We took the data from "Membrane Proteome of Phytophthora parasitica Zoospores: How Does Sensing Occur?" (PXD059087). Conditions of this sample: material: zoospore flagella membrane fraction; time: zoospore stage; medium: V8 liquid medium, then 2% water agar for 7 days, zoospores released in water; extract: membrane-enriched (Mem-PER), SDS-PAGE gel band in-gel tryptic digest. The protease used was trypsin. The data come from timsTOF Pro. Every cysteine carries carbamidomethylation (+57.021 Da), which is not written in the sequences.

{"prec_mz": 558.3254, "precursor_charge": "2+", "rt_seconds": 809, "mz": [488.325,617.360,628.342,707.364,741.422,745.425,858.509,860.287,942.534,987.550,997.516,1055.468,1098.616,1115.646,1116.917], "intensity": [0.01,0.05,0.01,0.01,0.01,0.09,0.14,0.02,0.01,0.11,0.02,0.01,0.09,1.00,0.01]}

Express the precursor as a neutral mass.
1114.636 Da, where the mass equals 2 times (m/z − 1.00728).

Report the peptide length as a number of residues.
It contains 9 residues.

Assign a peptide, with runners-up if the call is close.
{"KELQEIISR": 0.99}

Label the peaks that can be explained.
488.325 y4, 617.360 y5, 628.342 b5, 741.422 b6, 745.425 y6, 858.509 y7, 987.550 y8, 1115.646 prec

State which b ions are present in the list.
b5 and b6.